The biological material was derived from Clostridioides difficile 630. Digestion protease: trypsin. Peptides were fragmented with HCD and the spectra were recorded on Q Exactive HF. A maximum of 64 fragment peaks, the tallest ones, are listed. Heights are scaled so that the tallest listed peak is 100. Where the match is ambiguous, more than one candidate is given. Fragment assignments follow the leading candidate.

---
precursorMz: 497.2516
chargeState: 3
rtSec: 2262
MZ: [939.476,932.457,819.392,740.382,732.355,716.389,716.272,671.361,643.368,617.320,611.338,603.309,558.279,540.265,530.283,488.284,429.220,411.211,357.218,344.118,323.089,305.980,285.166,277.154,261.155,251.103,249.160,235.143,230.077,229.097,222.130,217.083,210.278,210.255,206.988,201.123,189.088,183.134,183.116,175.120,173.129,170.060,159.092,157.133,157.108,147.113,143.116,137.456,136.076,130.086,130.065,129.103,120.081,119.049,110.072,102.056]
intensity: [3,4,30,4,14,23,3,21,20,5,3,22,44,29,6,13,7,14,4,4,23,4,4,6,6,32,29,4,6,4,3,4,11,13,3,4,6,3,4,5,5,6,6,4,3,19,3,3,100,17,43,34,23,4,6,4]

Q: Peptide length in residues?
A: It has 12 residues.

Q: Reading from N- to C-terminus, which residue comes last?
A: Residue: lysine (K).

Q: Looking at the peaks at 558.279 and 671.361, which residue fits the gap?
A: Measured gap 113.082 versus residue mass 113.084: a match to leucine or isoleucine (L/I).

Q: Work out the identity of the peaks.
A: 147.11 y(1) | 488.28 y(4) | 603.31 y(5) | 732.36 y(6) | 819.39 y(7) | 932.46 y(8) | 285.17 b(2) | 558.28 b(4) | 671.36 b(5) | 129.10 y(1)-H2O | 130.09 y(1)-NH3 | 357.22 y(3)-NH3 | 540.27 b(4)-H2O | 740.38 b(6)-H2O | 530.28 a(4) | 643.37 a(5) | 344.12 int(DNN) | 102.06 Imm-E | 159.09 Imm-W

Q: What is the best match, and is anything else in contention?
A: RQWSLSEDNNLK
Chance of being right: 99%
Alternatives: none

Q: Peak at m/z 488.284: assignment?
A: Assignment for m/z 488.284: y(4), i.e. the last 4 residues (NNLK), charge 1+.